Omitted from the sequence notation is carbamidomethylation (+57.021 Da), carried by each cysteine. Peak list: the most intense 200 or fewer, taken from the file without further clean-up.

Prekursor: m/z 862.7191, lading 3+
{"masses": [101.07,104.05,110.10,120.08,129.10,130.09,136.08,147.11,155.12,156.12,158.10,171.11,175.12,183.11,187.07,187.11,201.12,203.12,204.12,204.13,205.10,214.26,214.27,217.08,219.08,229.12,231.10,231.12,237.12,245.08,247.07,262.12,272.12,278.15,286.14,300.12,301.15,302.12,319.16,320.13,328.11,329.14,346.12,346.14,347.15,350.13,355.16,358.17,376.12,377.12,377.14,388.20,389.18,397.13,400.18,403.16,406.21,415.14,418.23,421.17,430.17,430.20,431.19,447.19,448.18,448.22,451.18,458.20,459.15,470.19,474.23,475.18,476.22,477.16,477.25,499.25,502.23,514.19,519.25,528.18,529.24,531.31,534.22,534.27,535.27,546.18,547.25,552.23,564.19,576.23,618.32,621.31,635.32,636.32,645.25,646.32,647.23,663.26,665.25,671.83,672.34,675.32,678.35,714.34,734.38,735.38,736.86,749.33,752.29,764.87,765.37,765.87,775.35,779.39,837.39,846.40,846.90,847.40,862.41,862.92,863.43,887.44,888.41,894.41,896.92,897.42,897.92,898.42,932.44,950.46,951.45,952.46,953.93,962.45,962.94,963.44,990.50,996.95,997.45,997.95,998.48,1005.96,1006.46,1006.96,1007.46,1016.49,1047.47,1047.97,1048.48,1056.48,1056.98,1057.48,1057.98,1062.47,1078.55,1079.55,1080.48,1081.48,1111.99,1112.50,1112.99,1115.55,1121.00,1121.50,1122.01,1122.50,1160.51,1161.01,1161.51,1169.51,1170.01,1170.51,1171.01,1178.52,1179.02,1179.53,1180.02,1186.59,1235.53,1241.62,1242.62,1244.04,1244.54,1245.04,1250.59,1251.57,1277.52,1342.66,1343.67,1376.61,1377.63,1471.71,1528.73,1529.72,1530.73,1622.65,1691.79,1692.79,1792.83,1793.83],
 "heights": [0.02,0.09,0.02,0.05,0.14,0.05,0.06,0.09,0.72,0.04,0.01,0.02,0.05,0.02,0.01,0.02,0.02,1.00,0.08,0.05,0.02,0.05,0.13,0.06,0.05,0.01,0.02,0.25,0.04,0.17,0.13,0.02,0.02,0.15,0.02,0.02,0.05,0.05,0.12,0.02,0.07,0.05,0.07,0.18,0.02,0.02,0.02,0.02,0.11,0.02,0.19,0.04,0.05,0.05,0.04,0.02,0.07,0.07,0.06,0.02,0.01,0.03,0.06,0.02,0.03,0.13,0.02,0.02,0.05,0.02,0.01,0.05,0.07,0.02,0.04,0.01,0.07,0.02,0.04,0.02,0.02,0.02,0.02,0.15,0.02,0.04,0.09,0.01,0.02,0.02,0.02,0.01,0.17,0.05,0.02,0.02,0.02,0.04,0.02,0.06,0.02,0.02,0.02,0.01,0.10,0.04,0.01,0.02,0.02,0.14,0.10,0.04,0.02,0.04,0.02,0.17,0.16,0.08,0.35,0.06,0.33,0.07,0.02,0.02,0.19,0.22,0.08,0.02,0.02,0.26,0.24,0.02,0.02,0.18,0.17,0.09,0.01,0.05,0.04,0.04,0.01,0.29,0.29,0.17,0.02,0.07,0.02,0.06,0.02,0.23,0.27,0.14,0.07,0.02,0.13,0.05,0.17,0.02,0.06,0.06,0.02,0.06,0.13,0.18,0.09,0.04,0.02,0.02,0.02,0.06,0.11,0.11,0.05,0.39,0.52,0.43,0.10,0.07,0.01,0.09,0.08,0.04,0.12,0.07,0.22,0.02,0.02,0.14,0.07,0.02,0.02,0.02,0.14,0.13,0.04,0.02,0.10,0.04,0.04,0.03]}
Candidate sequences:
* VMDETSMTYGETYKSEVTGAQMK, 99%
PTMs: none
Molecular formula: C108H172N26O41S3
Monoisotopic mass: 2585.1335 Da
Explained intensity: 70%
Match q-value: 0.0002
Peaks accounted for:
147.11  y1
278.15  y2
406.21  y3
477.25  y4
534.27  y5
635.32  y6
734.38  y7
950.46  y9
1078.55  y10
1241.62  y11
621.31  y11^2
1342.66  y12
671.83  y12^2
1471.71  y13
1528.73  y14
764.87  y14^2
1691.79  y15
846.40  y15^2
1792.83  y16
896.92  y16^2
962.45  y17^2
1005.96  y18^2
1056.48  y19^2
1121.00  y20^2
1178.52  y21^2
1244.04  y22^2
231.12  b2
346.14  b3
475.18  b4
576.23  b5
663.26  b6
129.10  y1-18
130.09  y1-17
388.20  y3-18
389.18  y3-17
837.39  y15-18^2
888.41  y16-17^2
953.93  y17-17^2
996.95  y18-18^2
1047.47  y19-18^2
1047.97  y19-17^2
1111.99  y20-18^2
1169.51  y21-18^2
1170.01  y21-17^2
1235.53  y22-17^2
645.25  b6-18
203.12  a2
447.19  a4
183.11  internal VT-18
187.07  internal GE
201.12  internal VT
217.08  internal SE
219.08  internal SM
229.12  internal EV
231.10  internal ET
245.08  internal DE
247.07  internal MD
302.12  internal TSM-18
320.13  internal TSM
328.11  internal DET-18
346.12  internal DET
350.13  internal YGE
358.17  internal TGAQ
376.12  internal MDE
421.17  internal TSMT
451.18  internal TYGE
477.16  internal MDET
101.07  immonium Q
104.05  immonium M
136.08  immonium Y
204.12  a2+i
347.15  b3+i
377.12  internal MDE+i
535.27  y5+i
636.32  y6+i
672.34  y12^2+i
735.38  y7+i
765.37  y14^2+i
765.87  y14^2+2i
846.90  y15^2+i
847.40  y15^2+2i
897.42  y16^2+i
897.92  y16^2+2i
898.42  y16^2+3i
962.94  y17^2+i
963.44  y17^2+2i
997.45  y18-18^2+i
997.95  y18-18^2+2i
1006.46  y18^2+i
1006.96  y18^2+2i
1007.46  y18^2+3i
1048.48  y19-17^2+i
1056.98  y19^2+i
1057.48  y19^2+2i
1057.98  y19^2+3i
1112.50  y20-18^2+i
1112.99  y20-18^2+2i
1121.50  y20^2+i
1122.01  y20^2+2i
1122.50  y20^2+3i
1170.51  y21-17^2+i
1171.01  y21-17^2+2i
1179.02  y21^2+i
1179.53  y21^2+2i
1180.02  y21^2+3i
1242.62  y11+i
1244.54  y22^2+i
1245.04  y22^2+2i
1343.67  y12+i
1529.72  y14+i
1530.73  y14+2i
1692.79  y15+i
1793.83  y16+i

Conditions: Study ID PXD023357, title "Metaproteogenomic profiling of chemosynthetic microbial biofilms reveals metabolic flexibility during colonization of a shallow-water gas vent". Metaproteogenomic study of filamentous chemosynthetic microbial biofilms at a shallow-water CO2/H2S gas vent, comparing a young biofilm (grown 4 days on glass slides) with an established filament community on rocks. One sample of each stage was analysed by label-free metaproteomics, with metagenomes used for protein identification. The sample: organism: microbial mat metagenome (Epsilon- and Gammaproteobacteria); material: filamentous microbial biofilm; setting: shallow-water marine gas vent, about 3 m depth; extract: total protein, Laemmli buffer and urea, in-gel trypsin digest; method: label-free nanoLC-MS/MS, C18, Q Exactive HF, data-dependent acquisition. The protein sample was treated with trypsin for digestion.